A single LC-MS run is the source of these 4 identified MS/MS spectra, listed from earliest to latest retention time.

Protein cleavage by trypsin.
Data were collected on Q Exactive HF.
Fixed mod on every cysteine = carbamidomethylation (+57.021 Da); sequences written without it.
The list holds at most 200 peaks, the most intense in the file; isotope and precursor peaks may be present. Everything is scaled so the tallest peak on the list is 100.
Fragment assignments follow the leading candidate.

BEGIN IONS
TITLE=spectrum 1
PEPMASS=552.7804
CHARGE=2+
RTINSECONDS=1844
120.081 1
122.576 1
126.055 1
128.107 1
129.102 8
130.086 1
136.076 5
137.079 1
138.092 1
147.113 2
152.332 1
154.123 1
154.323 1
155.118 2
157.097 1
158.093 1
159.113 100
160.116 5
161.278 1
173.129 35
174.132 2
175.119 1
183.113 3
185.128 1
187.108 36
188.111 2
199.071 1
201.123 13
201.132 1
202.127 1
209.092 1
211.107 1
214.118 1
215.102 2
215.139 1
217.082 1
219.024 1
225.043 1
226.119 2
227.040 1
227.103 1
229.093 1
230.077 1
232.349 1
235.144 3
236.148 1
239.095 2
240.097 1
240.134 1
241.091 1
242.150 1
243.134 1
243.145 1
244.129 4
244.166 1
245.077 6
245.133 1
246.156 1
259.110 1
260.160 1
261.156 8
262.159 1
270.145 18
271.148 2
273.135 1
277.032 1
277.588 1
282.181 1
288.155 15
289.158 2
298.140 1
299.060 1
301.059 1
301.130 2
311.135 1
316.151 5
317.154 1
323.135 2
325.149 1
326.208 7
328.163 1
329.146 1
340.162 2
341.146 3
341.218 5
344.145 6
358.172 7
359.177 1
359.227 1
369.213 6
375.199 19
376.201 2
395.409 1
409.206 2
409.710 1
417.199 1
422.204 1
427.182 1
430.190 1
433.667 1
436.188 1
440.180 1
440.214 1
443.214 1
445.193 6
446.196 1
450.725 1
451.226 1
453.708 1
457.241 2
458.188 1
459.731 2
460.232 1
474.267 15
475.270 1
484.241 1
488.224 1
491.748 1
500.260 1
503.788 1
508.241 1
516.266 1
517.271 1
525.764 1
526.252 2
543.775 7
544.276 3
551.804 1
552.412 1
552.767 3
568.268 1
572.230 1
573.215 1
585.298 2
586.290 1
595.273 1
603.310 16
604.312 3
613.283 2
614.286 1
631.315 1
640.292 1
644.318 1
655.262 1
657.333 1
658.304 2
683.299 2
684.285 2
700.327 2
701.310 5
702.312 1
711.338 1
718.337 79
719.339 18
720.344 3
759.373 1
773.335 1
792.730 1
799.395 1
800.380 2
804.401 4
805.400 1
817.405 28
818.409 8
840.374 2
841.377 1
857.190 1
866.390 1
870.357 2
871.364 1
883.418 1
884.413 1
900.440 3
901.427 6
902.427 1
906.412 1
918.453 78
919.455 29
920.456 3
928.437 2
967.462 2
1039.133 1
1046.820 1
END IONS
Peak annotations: 147.113 -> y1 +K, 261.156 -> y2 +N, 375.199 -> y3 +N, 474.267 -> y4 +V, 603.310 -> y5 +E, 718.337 -> y6 +D, 817.405 -> y7 +V, 409.206 -> y7++, 918.453 -> y8 +T, 459.731 -> y8++, 187.108 -> b2 +SV, 288.155 -> b3 +T, 129.102 -> y1-H2O, 130.086 -> y1-NH3, 243.145 -> y2-H2O, 244.129 -> y2-NH3, 358.172 -> y3-NH3, 457.241 -> y4-NH3, 585.298 -> y5-H2O, 700.327 -> y6-H2O, 701.310 -> y6-NH3, 799.395 -> y7-H2O, 800.380 -> y7-NH3, 900.440 -> y8-H2O, 901.427 -> y8-NH3, 450.725 -> y8-H2O++, 500.260 -> y9-H2O++, 270.145 -> b3-H2O, 369.213 -> b4-H2O, 484.241 -> b5-H2O, 613.283 -> b6-H2O, 159.113 -> a2, 260.160 -> a3, 543.775 -> p-H2O++, 173.129 -> VT-CO internal, 183.113 -> VT-H2O internal, 201.123 -> VT internal, 214.118 -> VN internal, 215.102 -> VD internal, 217.082 -> DE-CO internal, 229.093 -> NN internal, 245.077 -> DE internal, 298.140 -> TVD-H2O internal, 316.151 -> TVD internal, 328.163 -> VNN internal, 344.145 -> VDE internal, 443.214 -> VDEV internal, 445.193 -> TVDE internal, 458.188 -> DEVN internal, 160.116 -> a2 iso1, 174.132 -> VT-CO internal iso1, 188.111 -> b2 iso1, 202.127 -> VT internal iso1, 245.133 -> y2-NH3 iso1, 262.159 -> y2 iso1, 271.148 -> b3-H2O iso1, 289.158 -> b3 iso1, 317.154 -> TVD internal iso1, 359.177 -> y3-NH3 iso1, 376.201 -> y3 iso1, 409.710 -> y7++ iso1, 446.196 -> TVDE internal iso1, 451.226 -> y8-H2O++ iso1, 460.232 -> y8++ iso1, 475.270 -> y4 iso1, 544.276 -> p-H2O++ iso1, 604.312 -> y5 iso1, 614.286 -> b6-H2O iso1, 702.312 -> y6-NH3 iso1, 719.339 -> y6 iso1, 720.344 -> y6 iso2, 818.409 -> y7 iso1, 902.427 -> y8-NH3 iso1, 919.455 -> y8 iso1, 920.456 -> y8 iso2
Leading candidate: SVTVDEVNNK
ID confidence: 99%
Other candidates: none found
Modifications: none | Calculated monoisotopic mass: 1103.5459 Da | Order not shown by the fragments: S1-V2

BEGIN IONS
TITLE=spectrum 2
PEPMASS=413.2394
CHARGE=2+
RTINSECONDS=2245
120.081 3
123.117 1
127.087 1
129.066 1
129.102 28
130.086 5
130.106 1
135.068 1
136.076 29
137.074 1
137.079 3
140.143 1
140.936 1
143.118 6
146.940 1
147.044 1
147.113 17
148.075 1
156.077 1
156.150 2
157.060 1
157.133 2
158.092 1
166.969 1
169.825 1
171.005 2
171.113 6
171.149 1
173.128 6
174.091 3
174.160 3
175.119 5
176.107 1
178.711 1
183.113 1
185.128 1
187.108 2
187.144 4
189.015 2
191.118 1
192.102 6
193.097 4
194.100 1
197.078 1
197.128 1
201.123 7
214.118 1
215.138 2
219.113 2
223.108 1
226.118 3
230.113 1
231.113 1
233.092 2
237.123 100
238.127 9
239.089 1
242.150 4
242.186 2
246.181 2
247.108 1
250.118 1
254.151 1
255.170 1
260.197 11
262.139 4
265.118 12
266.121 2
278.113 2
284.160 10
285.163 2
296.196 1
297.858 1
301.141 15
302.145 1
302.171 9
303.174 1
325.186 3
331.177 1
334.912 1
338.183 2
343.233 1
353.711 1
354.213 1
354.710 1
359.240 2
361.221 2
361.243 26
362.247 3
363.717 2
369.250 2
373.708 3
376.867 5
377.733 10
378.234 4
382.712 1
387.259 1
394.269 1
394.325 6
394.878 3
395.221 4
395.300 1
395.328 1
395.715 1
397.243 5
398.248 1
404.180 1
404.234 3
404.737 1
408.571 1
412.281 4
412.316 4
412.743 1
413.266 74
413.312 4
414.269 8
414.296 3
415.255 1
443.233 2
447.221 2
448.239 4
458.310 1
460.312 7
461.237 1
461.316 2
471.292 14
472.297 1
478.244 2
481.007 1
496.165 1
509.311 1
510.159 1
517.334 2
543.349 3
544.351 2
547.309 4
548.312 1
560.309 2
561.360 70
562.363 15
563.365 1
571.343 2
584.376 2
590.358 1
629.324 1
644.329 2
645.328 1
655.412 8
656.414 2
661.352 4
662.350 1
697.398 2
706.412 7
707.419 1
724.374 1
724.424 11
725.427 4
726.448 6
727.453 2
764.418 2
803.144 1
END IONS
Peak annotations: 147.113 -> y1 +K, 260.197 -> y2 +L, 361.243 -> y3 +T, 460.312 -> y4 +V, 561.360 -> y5 +T, 724.424 -> y6 +Y, 265.118 -> b2 +TY, 129.102 -> y1-H2O, 130.086 -> y1-NH3, 242.186 -> y2-H2O, 343.233 -> y3-H2O, 543.349 -> y5-H2O, 706.412 -> y6-H2O, 353.711 -> y6-H2O++, 247.108 -> b2-H2O, 447.221 -> b4-H2O, 661.352 -> b6-H2O, 237.123 -> a2, 404.234 -> p-H2O++, 173.128 -> TV-CO internal, 183.113 -> TV-H2O internal, 187.144 -> TL-CO internal, 197.128 -> TL-H2O internal, 201.123 -> TV internal, 215.138 -> TL internal, 284.160 -> TVT-H2O internal, 302.171 -> TVT internal, 415.255 -> TVTL internal, 136.076 -> Imm-Y, 130.106 -> y1-H2O iso1, 137.079 -> Imm-Y iso1, 238.127 -> a2 iso1, 266.121 -> b2 iso1, 285.163 -> TVT-H2O internal iso1, 303.174 -> TVT internal iso1, 354.213 -> y6-H2O++ iso1, 362.247 -> y3 iso1, 404.737 -> p-H2O++ iso1, 461.316 -> y4 iso1, 544.351 -> y5-H2O iso1, 562.363 -> y5 iso1, 563.365 -> y5 iso2, 662.350 -> b6-H2O iso1, 707.419 -> y6-H2O iso1, 725.427 -> y6 iso1
Leading candidate: TYTVTLK
ID confidence: 99%
Other candidates: none found
Modifications: none | Calculated monoisotopic mass: 824.4644 Da | Order not shown by the fragments: none

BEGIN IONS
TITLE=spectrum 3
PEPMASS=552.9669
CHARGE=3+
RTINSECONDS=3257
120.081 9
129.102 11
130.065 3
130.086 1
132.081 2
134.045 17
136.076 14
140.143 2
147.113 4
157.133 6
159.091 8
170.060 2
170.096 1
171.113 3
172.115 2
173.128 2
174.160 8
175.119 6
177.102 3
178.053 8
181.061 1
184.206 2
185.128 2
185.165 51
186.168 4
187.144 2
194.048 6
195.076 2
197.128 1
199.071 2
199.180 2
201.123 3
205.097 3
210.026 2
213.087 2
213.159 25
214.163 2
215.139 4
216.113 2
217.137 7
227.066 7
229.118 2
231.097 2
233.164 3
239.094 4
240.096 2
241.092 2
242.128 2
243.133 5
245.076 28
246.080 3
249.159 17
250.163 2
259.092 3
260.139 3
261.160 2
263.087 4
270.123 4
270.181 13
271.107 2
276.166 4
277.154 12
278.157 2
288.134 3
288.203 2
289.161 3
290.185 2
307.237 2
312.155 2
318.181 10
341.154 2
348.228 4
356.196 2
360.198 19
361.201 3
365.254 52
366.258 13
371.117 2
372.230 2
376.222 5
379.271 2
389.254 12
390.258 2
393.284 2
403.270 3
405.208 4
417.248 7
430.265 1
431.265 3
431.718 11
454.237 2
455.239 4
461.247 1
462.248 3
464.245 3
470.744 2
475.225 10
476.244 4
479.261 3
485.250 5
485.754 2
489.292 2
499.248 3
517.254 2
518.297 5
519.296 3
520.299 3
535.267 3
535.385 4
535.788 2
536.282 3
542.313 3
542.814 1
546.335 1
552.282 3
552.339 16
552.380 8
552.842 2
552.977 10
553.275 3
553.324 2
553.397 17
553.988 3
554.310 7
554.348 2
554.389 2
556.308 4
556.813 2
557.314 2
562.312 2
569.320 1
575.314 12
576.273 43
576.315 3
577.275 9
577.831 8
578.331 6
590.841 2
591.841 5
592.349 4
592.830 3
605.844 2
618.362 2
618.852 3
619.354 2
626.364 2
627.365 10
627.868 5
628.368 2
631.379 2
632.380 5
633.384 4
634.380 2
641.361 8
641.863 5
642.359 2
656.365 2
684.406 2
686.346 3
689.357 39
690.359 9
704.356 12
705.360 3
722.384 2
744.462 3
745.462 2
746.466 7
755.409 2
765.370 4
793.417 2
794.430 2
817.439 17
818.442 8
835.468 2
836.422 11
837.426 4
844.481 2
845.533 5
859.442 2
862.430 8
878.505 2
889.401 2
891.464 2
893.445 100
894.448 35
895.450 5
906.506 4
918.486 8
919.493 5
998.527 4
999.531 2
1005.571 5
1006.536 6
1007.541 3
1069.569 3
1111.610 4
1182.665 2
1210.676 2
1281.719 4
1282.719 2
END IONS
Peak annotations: 134.045 -> y1 +D, 263.087 -> y2 +E, 277.154 -> b2 +YL, 376.222 -> b3 +V, 626.364 -> b5 +LH, 755.409 -> b6 +E, 998.527 -> b8 +KD, 1111.610 -> b9 +I, 556.308 -> b9++, 1210.676 -> b10 +V, 605.844 -> b10++, 1281.719 -> b11 +A, 641.361 -> b11++, 245.076 -> y2-H2O, 249.159 -> a2, 348.228 -> a3, 136.076 -> Imm-Y, 246.080 -> y2-H2O iso1, 250.163 -> a2 iso1, 278.157 -> b2 iso1, 556.813 -> b9++ iso1, 557.314 -> b9++ iso2, 641.863 -> b11++ iso1, 642.359 -> b11++ iso2, 999.531 -> b8 iso1, 1282.719 -> b11 iso1
Leading candidate: YLVLHEKDIVAIED
ID confidence: 99%
Other candidates: none found
Modifications: none | Calculated monoisotopic mass: 1655.8770 Da | Order not shown by the fragments: Y1-L2, L4-H5, K7-D8

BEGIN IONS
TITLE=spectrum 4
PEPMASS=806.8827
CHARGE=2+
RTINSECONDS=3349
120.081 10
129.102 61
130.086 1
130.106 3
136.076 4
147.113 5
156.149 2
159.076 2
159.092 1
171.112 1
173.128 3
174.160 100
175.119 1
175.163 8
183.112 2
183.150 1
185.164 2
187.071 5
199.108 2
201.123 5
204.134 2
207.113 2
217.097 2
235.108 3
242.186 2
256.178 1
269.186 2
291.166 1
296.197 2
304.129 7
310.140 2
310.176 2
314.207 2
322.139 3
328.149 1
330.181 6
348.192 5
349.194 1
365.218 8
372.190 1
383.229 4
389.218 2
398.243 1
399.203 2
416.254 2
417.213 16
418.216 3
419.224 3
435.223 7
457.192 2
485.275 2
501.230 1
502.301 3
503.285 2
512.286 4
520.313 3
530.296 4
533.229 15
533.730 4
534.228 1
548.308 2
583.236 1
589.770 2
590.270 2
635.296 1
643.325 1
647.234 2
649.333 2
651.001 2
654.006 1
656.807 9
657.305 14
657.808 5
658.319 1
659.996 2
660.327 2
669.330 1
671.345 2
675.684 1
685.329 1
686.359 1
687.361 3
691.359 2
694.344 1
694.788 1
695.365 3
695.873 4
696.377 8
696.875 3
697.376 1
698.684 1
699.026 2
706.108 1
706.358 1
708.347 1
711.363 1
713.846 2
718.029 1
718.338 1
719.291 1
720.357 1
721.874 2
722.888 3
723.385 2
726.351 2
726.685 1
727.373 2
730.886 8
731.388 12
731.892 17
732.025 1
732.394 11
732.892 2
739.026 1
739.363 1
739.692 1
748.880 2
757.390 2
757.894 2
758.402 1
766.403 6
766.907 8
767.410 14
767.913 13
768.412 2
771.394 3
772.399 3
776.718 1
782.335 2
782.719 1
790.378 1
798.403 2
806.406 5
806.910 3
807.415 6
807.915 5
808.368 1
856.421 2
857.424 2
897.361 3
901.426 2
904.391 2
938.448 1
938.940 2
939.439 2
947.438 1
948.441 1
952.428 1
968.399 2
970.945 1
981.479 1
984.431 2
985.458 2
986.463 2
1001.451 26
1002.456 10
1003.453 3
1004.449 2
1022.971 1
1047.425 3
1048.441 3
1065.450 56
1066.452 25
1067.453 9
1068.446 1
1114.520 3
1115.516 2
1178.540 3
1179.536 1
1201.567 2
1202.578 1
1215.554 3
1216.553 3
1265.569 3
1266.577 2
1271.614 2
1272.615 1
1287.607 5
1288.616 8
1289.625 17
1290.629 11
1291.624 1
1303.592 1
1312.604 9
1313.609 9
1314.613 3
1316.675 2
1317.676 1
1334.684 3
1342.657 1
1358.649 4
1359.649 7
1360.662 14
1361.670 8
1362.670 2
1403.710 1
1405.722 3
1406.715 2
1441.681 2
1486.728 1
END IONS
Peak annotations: 147.113 -> y1 +K, 204.134 -> y2 +G, 291.166 -> y3 +S, 635.296 -> y6 +TDQ, 782.335 -> y7 +M[Oxidation], 897.361 -> y8 +D, 968.399 -> y9 +A, 1065.450 -> y10 +P, 533.229 -> y10++, 1178.540 -> y11 +L, 589.770 -> y11++, 1265.569 -> y12 +S, 201.123 -> b2 +LS, 348.192 -> b3 +F, 435.223 -> b4 +S, 548.308 -> b5 +L, 129.102 -> y1-H2O, 130.086 -> y1-NH3, 718.338 -> y7-CH4SO, 1001.451 -> y10-CH4SO, 501.230 -> y10-CH4SO++, 1201.567 -> y12-CH4SO, 183.112 -> b2-H2O, 330.181 -> b3-H2O, 417.213 -> b4-H2O, 530.296 -> b5-H2O, 173.128 -> a2, 520.313 -> a5, 304.129 -> SFS-H2O internal, 322.139 -> SFS internal, 647.234 -> PADM[Oxidation]TD internal, 120.081 -> Imm-F, 130.106 -> y1-H2O iso1, 349.194 -> b3 iso1, 418.216 -> b4-H2O iso1, 533.730 -> y10++ iso1, 534.228 -> y10++ iso2, 590.270 -> y11++ iso1, 1002.456 -> y10-CH4SO iso1, 1003.453 -> y10-CH4SO iso2, 1004.449 -> y10-CH4SO iso3, 1066.452 -> y10 iso1, 1067.453 -> y10 iso2, 1179.536 -> y11 iso1, 1202.578 -> y12-CH4SO iso1, 1266.577 -> y12 iso1
Leading candidate: LSFSLPADM[Oxidation]TDQSGK
ID confidence: 99%
Other candidates: none found
Modifications: oxidation on M9 | Calculated monoisotopic mass: 1611.7450 Da | Order not shown by the fragments: L1-S2, T10-Q12
Probably mixed in: DALPTEEEQFAAYK (2+, m/z 806.38): 187.071 -> b2, 310.176 -> y2, 727.373 -> y6, 856.421 -> y7, 985.458 -> y8, 1215.554 -> y10, 1312.604 -> y11